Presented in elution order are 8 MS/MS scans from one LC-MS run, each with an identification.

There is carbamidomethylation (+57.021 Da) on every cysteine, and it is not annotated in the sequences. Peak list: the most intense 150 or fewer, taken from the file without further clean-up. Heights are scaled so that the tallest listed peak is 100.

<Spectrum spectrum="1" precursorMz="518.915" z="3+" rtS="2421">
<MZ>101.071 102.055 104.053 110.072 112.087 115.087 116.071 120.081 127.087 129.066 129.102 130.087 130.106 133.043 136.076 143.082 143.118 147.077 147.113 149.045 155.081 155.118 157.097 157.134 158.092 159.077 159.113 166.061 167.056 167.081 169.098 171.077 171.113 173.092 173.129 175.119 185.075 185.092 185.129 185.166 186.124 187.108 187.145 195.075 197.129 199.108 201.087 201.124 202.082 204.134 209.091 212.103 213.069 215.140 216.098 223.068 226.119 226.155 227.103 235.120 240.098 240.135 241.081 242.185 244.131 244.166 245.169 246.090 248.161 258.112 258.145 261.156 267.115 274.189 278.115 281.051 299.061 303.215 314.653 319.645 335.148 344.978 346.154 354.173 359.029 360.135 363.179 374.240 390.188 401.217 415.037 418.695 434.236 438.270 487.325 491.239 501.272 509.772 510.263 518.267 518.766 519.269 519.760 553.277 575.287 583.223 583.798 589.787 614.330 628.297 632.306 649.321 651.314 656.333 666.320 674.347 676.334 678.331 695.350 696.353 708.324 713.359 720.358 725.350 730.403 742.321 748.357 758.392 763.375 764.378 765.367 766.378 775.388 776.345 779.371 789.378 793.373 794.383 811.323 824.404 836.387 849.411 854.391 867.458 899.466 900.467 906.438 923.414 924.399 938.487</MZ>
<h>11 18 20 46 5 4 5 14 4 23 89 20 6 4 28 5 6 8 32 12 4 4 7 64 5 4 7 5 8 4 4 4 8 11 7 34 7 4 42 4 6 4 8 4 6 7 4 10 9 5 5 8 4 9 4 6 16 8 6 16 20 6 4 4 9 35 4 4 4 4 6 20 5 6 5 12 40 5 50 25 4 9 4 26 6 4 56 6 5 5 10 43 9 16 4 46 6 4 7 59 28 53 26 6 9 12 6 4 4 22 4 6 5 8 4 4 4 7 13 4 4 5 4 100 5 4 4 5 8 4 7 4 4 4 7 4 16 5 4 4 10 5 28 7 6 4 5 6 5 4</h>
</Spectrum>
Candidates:
1) EQMNNAHQDLINK - very high, 99%
Matched intensity: 21%; Measured neutral mass: 1553.723 Da
Identified fragments: y1 147.113; y2 261.156; y3 374.240; y4 487.325; y4++ 244.166; y6 730.403; y7 867.458; y7++ 434.236; y10++ 583.798; y11++ 649.321; y12++ 713.359; b2 258.112; y1-H2O 129.102; y1-NH3 130.087; y2-NH3 244.131; y10-NH3++ 575.287; b2-H2O 240.098; b2-NH3 241.081; a1 102.055; imm Q 101.071; imm M 104.053; imm H 110.072; y1-H2O iso1 130.106

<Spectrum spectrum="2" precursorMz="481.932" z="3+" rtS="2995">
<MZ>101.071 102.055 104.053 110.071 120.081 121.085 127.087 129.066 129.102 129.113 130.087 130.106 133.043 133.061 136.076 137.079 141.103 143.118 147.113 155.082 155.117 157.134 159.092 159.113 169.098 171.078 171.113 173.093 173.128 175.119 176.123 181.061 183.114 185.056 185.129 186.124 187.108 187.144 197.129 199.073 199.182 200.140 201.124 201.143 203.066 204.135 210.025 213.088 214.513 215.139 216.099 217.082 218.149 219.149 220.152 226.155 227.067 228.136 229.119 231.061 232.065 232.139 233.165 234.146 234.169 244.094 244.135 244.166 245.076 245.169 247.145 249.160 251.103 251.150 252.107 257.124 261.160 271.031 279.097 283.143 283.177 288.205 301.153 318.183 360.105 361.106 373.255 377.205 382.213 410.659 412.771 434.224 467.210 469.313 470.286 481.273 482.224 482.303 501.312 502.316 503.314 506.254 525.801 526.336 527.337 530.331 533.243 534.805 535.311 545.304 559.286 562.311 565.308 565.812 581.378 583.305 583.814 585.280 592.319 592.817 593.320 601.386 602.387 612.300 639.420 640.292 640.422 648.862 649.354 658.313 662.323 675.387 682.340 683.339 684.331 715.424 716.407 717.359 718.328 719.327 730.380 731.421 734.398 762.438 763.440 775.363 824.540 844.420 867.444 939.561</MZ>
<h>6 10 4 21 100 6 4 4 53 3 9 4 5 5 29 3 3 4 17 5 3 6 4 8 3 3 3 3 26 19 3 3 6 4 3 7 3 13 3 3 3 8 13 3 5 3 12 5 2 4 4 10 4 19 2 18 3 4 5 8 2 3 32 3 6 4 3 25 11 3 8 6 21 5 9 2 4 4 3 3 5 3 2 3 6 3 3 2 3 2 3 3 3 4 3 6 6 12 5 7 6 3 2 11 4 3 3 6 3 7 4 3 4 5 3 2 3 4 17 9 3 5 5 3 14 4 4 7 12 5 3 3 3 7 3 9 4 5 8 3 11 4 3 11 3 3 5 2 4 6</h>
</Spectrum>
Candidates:
1) FLDEDGKLGPKPK - very high, 99%
Matched intensity: 38%; Measured neutral mass: 1442.774 Da
Identified fragments: y1 147.113; y2 244.166; y4 469.313; y5 526.336; y6 639.420; y8 824.540; y8++ 412.771; y9 939.561; y9++ 470.286; y10++ 534.805; y11++ 592.319; y12++ 648.862; b2 261.160; y1-H2O 129.102; y1-NH3 130.087; y2-H2O 226.155; y10-H2O++ 525.801; a2 233.165; int. GPK 283.177; int. DGK 301.153; int. DED 360.105; imm E 102.055; imm F 120.081; imm F iso1 121.085; y1-H2O iso1 130.106; a2 iso1 234.169; y2 iso1 245.169; int. DED iso1 361.106; y5 iso1 527.337; y10++ iso1 535.311; y11++ iso1 592.817; y11++ iso2 593.320; y6 iso1 640.422

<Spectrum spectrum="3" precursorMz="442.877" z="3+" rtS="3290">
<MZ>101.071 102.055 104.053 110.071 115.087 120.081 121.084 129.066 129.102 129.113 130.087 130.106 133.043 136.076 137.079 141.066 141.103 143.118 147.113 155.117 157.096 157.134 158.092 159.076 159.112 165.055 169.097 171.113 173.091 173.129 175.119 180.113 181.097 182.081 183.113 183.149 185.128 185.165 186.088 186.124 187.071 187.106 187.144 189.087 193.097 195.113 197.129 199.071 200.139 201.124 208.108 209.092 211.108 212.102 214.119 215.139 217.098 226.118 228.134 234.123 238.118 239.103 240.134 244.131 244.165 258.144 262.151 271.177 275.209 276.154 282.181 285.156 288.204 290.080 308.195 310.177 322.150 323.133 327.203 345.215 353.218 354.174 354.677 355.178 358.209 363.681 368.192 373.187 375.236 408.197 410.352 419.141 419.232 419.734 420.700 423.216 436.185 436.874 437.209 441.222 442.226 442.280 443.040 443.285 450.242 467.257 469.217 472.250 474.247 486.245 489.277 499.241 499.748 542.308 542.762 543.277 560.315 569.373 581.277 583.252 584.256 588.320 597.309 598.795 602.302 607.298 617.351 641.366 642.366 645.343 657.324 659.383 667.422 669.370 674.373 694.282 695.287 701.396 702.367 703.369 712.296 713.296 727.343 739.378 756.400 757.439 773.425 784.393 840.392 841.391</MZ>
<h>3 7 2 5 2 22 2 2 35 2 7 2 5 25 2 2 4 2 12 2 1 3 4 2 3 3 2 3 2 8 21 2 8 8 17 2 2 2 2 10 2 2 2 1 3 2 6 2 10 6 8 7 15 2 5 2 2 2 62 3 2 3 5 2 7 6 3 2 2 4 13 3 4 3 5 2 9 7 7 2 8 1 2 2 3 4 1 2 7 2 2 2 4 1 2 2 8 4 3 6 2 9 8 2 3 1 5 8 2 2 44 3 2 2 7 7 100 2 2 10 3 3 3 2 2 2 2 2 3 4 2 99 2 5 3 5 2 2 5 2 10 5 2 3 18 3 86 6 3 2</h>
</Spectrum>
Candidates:
1) QPNFKEFCEK - high, 90%
Matched intensity: 20%; Measured neutral mass: 1325.609 Da
Identified fragments: y1 147.113; y2 276.154; y3 436.185; y4 583.252; y5 712.296; y6 840.392; y6++ 420.700; b2 226.118; y1-H2O 129.102; y1-NH3 130.087; y2-H2O 258.144; y5-H2O 694.282; b2-H2O 208.108; b2-NH3 209.092; b3-H2O 322.150; b3-NH3 323.133; b4-H2O 469.217; b5-H2O 597.309; b6-NH3 727.343; b6-H2O++ 363.681; a1 101.071; prec-H2O+++ 436.874; imm E 102.055; imm F 120.081; imm C(cam) 133.043; imm F iso1 121.084; y1-H2O iso1 130.106; prec-H2O+++ iso1 437.209; y4 iso1 584.256; y5-H2O iso1 695.287; y5 iso1 713.296; y6 iso1 841.391

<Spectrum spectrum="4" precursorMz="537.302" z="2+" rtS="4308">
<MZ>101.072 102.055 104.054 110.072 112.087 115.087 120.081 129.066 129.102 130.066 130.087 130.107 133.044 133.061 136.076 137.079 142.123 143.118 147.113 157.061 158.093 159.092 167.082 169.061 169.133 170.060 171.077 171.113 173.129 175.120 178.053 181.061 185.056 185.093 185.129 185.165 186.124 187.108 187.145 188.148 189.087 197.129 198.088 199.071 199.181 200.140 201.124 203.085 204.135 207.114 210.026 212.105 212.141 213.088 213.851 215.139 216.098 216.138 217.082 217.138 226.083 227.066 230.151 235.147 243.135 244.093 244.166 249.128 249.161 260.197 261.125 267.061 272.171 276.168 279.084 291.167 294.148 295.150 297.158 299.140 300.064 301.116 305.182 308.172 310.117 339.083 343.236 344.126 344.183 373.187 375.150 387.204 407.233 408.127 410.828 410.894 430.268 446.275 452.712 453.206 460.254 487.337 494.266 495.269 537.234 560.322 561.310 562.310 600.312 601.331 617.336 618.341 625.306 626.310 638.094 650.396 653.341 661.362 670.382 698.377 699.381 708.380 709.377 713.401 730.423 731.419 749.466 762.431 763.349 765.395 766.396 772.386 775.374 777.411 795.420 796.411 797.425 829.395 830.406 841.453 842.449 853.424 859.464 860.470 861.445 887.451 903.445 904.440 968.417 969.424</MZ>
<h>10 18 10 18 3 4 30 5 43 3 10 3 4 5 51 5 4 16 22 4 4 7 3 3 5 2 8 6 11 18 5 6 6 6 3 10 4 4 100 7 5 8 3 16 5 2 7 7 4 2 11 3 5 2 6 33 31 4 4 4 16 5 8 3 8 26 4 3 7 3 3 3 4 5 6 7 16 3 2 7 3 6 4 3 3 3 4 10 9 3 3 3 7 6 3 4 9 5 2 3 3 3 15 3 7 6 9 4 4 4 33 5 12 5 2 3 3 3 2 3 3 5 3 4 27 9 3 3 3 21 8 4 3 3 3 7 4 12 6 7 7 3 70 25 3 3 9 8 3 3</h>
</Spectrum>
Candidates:
1) TIELGNGLTR - very high, 99%
Matched intensity: 31%; Measured neutral mass: 1072.589 Da
Identified fragments: y1 175.120; y2 276.168; y4 446.275; y5 560.322; y6 617.336; y7 730.423; y8 859.464; b2 215.139; b3 344.183; y1-NH3 158.093; y6-NH3 600.312; y7-NH3 713.401; y8-H2O 841.453; b2-H2O 197.129; a2 187.145; imm E 102.055; imm R-NH3 112.087; a2 iso1 188.148; y6 iso1 618.341; y8-H2O iso1 842.449; y8 iso1 860.470
Further peaks fit a co-eluting peptide: NEGFMSLM[Oxidation]K, 2+, precursor 536.74. Ions: y1 147.113; b2 244.093; y2 294.148; b3 301.116; y3 407.233; y4 494.266; y5 625.306; y7 829.395

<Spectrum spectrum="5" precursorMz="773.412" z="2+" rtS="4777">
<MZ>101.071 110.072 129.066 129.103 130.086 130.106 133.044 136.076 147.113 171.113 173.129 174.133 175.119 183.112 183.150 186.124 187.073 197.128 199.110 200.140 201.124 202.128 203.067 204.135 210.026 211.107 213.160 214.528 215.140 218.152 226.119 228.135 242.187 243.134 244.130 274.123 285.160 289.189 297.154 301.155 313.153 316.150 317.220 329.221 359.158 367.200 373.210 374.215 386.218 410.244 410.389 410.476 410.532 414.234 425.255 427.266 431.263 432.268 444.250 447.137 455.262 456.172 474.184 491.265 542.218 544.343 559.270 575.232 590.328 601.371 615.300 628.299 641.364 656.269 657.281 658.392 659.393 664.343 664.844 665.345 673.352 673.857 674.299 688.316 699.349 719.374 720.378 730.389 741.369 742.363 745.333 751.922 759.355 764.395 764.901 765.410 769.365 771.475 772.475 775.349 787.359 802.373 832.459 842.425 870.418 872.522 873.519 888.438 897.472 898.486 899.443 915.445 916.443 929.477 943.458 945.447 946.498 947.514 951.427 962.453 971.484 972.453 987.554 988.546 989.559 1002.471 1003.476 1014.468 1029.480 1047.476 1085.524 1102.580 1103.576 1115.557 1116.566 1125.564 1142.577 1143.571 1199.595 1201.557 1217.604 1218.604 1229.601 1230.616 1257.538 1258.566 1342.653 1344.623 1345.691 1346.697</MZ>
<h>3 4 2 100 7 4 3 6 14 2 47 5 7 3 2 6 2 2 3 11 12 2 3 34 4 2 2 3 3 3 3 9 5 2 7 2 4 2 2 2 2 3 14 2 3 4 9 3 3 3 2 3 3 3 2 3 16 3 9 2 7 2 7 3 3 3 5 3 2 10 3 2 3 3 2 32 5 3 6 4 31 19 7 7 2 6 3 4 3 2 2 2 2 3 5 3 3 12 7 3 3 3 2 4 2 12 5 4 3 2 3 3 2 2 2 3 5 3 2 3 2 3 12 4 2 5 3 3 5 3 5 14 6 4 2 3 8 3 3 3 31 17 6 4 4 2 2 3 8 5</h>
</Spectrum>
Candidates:
1) SLKDDDTLGGLNLGK - very high, 99%
Matched intensity: 70%; Measured neutral mass: 1544.809 Da
Identified fragments: y1 147.113; y2 204.135; y3 317.220; y4 431.263; y5 544.343; y6 601.371; y7 658.392; y8 771.475; y9 872.522; y10 987.554; y11 1102.580; y12 1217.604; y13 1345.691; y13++ 673.352; b2 201.124; b3 329.221; b4 444.250; b5 559.270; b6 674.299; b7 775.349; b8 888.438; b9 945.447; b10 1002.471; b11 1115.557; b12 1229.601; b12++ 615.300; y1-H2O 129.103; y1-NH3 130.086; y2-H2O 186.124; y4-NH3 414.234; y7-NH3 641.364; y12-H2O 1199.595; y13-H2O++ 664.343; y13-NH3++ 664.844; b2-H2O 183.112; b6-NH3 657.281; b8-H2O 870.418; a2 173.129; prec-H2O++ 764.395; prec-NH3++ 764.901; int. LG 171.113; int. TL-H2O 197.128; int. LN-CO 200.140; int. TL 215.140; int. LN 228.135; int. LK 242.187; int. KD 244.130; int. KDD 359.158; int. DDDT 447.137; int. KDDD 474.184; y1-H2O iso1 130.106; a2 iso1 174.133; b2 iso1 202.128; y4 iso1 432.268; y7 iso1 659.393; y13-NH3++ iso1 665.345; y13++ iso1 673.857; y8 iso1 772.475; y9 iso1 873.519; b10 iso1 1003.476; y11 iso1 1103.576; b11 iso1 1116.566; y12 iso1 1218.604; y13 iso1 1346.697

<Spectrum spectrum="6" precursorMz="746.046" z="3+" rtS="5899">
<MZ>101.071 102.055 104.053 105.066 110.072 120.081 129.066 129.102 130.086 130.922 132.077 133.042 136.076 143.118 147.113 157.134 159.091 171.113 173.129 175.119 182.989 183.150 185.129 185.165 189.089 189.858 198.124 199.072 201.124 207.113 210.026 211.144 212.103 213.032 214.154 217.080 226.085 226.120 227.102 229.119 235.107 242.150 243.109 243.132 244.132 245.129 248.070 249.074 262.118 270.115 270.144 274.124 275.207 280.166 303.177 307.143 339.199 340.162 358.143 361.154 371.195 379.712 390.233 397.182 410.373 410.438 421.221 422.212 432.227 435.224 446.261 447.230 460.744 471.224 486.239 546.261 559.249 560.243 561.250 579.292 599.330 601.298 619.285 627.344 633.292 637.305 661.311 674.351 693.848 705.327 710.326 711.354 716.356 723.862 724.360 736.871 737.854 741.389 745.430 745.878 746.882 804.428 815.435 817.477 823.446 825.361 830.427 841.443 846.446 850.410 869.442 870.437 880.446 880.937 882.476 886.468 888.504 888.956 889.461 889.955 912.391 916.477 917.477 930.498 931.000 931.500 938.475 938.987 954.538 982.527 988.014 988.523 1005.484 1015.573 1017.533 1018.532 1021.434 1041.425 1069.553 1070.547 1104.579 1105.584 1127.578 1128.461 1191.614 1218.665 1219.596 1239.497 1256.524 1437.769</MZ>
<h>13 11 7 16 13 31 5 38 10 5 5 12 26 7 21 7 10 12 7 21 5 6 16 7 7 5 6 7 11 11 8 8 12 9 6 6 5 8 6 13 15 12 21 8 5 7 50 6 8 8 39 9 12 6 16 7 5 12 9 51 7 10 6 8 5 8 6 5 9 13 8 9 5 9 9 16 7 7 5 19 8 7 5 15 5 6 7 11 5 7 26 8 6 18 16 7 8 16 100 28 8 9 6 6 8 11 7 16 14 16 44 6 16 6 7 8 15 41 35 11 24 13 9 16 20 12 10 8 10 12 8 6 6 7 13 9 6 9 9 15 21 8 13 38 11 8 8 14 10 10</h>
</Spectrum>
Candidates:
1) SCLVPNQGYLSEAGASLVDKK - high, 90%
Matched intensity: 23%; Measured neutral mass: 2235.116 Da
Identified fragments: y1 147.113; y2 275.207; y3 390.233; y8 817.477; y9 888.504; y11 1104.579; y14 1437.769; y17++ 888.956; y18++ 938.475; b2 248.070; b3 361.154; b11 1219.596; y1-H2O 129.102; y1-NH3 130.086; y17-NH3++ 880.446; imm Q 101.071; imm E 102.055; imm C(cam) 133.042; imm Y 136.076; b2 iso1 249.074; y17++ iso1 889.461; y17++ iso2 889.955; y11 iso1 1105.584

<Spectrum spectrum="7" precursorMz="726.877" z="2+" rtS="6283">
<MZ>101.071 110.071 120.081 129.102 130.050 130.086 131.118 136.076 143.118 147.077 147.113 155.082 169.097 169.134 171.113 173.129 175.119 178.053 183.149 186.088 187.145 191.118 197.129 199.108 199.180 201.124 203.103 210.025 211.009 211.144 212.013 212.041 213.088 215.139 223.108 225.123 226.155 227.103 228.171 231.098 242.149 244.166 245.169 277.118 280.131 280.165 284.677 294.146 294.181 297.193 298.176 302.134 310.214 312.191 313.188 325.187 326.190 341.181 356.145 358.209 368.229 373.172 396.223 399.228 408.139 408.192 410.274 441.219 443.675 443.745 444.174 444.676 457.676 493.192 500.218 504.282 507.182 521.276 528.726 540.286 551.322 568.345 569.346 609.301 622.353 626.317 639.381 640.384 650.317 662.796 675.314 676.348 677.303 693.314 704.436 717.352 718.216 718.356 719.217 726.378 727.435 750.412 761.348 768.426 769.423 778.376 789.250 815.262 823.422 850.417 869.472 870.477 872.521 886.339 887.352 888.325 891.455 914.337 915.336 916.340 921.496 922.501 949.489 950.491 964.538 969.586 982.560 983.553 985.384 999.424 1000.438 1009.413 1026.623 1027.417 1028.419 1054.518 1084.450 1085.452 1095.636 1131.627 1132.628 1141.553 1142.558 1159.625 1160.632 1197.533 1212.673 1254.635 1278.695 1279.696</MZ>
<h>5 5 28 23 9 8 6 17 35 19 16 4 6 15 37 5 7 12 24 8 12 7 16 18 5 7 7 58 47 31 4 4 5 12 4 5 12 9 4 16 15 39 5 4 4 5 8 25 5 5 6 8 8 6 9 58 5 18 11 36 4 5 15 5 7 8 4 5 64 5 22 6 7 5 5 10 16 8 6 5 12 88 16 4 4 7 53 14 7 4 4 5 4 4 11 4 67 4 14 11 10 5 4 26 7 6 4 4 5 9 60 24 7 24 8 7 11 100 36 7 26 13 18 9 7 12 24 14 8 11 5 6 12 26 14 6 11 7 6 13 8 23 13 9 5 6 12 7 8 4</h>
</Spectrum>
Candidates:
1) TPISYLQELCTK - high, 90%
Matched intensity: 11%; Measured neutral mass: 1451.739 Da
Identified fragments: y1 147.113; y3 408.192; y4 521.276; y5 650.317; y6 778.376; y7 891.455; y8 1054.518; y9 1141.553; y10 1254.635; y11++ 676.348; b2 199.108; b3 312.191; b4 399.228; y1-H2O 129.102; y1-NH3 130.086; y6-NH3 761.348; b3-H2O 294.181; a2 171.113; prec-NH3++ 718.356; imm Q 101.071; imm Y 136.076; y9 iso1 1142.558

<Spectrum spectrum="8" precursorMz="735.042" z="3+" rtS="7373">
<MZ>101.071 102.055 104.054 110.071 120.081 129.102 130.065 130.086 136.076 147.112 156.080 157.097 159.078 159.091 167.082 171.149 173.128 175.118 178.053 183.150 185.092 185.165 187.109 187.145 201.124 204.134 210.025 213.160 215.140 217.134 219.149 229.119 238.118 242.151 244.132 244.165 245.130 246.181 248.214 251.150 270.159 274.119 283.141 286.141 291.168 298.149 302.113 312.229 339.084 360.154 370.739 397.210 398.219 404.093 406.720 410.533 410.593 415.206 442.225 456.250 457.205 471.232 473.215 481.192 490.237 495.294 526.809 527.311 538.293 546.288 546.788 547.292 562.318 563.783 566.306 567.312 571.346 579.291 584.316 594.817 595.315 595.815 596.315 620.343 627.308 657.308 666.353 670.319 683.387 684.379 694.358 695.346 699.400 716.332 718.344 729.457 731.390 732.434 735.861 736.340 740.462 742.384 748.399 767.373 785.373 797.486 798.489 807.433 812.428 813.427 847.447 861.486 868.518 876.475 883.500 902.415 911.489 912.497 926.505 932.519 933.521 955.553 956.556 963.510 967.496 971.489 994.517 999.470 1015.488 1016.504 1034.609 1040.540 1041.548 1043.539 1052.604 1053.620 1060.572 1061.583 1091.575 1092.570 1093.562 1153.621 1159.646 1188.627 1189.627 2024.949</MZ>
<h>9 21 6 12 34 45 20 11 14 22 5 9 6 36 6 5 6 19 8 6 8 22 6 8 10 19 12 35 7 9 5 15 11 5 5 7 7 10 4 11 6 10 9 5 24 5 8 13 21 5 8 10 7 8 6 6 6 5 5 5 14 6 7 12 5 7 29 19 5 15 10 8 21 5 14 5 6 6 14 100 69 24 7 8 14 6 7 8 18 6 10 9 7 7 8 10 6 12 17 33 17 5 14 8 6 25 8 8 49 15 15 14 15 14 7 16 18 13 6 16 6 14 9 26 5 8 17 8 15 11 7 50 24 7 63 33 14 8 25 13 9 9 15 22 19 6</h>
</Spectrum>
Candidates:
1) WSAQKDWIPPFDAVGTISGK - very high, 99%
Matched intensity: 33%; Measured neutral mass: 2202.104 Da
Identified fragments: y1 147.112; y2 204.134; y3 291.168; y6 562.318; y8 732.434; y9 847.447; y10 994.517; y11 1091.575; y11++ 546.288; y12 1188.627; y12++ 594.817; b2 274.119; b4 473.215; b6 716.332; b7 902.415; b8 1015.488; y1-H2O 129.102; y1-NH3 130.086; y2-NH3 187.109; b11-NH3++ 670.319; int. DAV 286.141; int. PFD 360.154; int. PPFD 457.205; imm Q 101.071; imm F 120.081; imm W 159.091; y11++ iso1 546.788; y11++ iso2 547.292; y12++ iso1 595.315; y12++ iso2 595.815; y12++ iso3 596.315; y11 iso1 1092.570; y12 iso1 1189.627

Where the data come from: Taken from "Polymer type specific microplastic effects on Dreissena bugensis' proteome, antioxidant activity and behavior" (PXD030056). The origin of the sample is Dreissena rostriformis bugensis. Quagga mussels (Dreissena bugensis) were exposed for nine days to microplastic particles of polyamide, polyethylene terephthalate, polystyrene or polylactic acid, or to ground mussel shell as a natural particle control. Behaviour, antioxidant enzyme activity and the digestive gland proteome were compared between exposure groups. Recorded for this sample: material: digestive gland. Digestion was done with trypsin. Which instrument? Q Exactive HF-X.